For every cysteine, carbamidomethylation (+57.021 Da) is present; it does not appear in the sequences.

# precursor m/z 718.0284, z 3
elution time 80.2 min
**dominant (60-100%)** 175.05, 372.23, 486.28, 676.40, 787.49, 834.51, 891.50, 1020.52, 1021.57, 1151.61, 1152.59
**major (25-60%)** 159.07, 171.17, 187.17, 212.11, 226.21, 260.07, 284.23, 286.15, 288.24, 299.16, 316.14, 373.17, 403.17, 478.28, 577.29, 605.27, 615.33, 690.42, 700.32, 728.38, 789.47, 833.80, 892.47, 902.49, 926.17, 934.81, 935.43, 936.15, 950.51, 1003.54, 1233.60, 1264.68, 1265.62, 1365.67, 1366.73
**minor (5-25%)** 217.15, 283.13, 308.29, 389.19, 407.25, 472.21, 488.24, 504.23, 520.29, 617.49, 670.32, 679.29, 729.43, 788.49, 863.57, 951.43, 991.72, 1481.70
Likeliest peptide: GIIW(ox)GEDTLMEYLENPKK
Estimated confidence: 0.75
Close rivals: other (0.25)
Neutral mass: 2151.063 Da
Fragment ions: b2 = 171.17, b3 = 284.23, y5++ = 308.29, y3 = 372.23, y4 or b4 = 486.28, y5 = 615.33, y6 = 728.38, y6 isotope = 729.43, b7 = 787.49, b7 isotope = 788.49, y14++ or b14++ = 833.80, y7 = 891.50, y7 isotope = 892.47, y15++ = 934.81, y16++ = 991.72, b17++ or y8-NH3 = 1003.54, y8 = 1020.52, y8 isotope = 1021.57, y9 = 1151.61, y9 isotope = 1152.59, y10 = 1264.68, y10 isotope = 1265.62, y11 = 1365.67, y11 isotope = 1366.73

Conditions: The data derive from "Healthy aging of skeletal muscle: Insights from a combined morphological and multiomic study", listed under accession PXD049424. Species: Homo sapiens. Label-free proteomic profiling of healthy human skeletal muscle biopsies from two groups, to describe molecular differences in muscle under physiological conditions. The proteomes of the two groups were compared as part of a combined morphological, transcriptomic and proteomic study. Proteolysis was carried out with trypsin. The fragmentation method was HCD, and the measurements were made on Orbitrap Fusion Lumos. Fragment m/z values are accurate only to about 0.5.